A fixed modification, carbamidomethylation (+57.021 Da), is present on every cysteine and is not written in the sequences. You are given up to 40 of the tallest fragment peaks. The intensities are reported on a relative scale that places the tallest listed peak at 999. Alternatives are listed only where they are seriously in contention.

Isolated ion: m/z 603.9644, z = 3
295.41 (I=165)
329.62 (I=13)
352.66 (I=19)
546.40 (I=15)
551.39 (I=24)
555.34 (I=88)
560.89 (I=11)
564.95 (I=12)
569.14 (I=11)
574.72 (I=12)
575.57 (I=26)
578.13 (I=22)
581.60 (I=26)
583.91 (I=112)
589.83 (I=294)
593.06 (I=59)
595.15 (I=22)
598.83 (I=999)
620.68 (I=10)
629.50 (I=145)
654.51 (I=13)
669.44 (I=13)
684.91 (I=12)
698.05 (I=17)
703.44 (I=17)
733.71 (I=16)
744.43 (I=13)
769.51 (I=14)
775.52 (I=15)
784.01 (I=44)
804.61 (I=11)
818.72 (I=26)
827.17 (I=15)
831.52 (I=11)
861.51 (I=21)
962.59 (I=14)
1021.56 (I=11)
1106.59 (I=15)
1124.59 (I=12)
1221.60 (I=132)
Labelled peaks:
ion	m/z
y5²⁺	295.41
y16²⁺	784.01
b9	861.51
b13	1221.60
b17²⁺	818.72
Peptide call: SRTASLSSATSGDGNRSR (99%)
Precursor mass error: -0.6 ppm
Cleavages seen: 4 of 17
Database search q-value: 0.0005
Protein match: Protein NDRG2 (NDRG2, A0A6J0UQN3)
Protein positions: 343-360
Measured neutral mass: 1808.871 Da
Order not fixed by the main ion series: S1-R2, T3-A9, T10-D13, G14-S17

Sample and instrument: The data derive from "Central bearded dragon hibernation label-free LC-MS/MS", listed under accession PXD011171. The sample was sourced from Pogona vitticeps. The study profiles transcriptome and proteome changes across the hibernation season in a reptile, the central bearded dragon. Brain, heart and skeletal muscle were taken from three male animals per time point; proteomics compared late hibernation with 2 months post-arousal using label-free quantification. The protein sample was treated with trypsin for digestion. Spectra from Orbitrap Fusion Lumos. Fragment tolerance: 0.5 m/z.